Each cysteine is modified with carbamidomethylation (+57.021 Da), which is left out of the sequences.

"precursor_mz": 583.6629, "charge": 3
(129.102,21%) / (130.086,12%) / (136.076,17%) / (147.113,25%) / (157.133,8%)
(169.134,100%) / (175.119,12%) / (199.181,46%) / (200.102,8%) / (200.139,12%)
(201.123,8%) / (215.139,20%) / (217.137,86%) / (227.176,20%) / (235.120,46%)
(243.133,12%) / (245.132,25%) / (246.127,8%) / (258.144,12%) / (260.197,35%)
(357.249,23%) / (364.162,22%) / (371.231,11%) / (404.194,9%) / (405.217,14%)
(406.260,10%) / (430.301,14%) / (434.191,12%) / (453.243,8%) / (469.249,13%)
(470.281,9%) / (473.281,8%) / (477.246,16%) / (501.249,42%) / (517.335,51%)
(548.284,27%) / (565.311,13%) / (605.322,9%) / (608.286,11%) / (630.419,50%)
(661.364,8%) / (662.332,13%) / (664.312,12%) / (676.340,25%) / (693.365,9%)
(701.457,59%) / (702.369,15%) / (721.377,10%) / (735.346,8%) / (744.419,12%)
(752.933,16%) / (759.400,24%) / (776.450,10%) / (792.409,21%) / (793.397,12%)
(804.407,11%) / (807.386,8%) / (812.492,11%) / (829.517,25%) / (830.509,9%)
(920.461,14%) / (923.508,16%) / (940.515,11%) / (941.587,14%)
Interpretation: LMPHELAQQALSGILK
Est. probability: 0.99
Monoisotopic mass: 1747.9655 Da
Backbone bonds with an ion: 11 of 15
From protein: acetyl-CoA C-acyltransferase (PSYICH_LOCUS14316, A0A9P0DD85)
Species: Psylliodes chrysocephalus
Ions assigned: y1-H2O = 129.102, y1-NH3 = 130.086, y1 = 147.113, a2 = 217.137, b2 = 245.132, internal-LSG = 258.144, y2 = 260.197, internal-PHE = 364.162, internal-LSGI = 371.231, y8-H2O^2+ = 406.260, y4 = 430.301, y9-H2O^2+ = 470.281, internal-PHEL = 477.246, y5 = 517.335, internal-PHELA = 548.284, b5 = 608.286, y6 = 630.419, internal-PHELAQ = 676.340, y7 = 701.457, b6 = 721.377, y14-NH3^2+ = 744.419, y14^2+ = 752.933, b7 = 792.409, y8-NH3 = 812.492, y8 = 829.517, b8 = 920.461

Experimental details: organism=Psylliodes chrysocephalus. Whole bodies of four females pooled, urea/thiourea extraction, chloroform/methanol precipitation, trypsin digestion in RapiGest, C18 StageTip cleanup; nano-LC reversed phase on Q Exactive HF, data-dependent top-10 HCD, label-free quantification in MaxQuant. The proteins underwent trypsin digestion. Fragmented by HCD.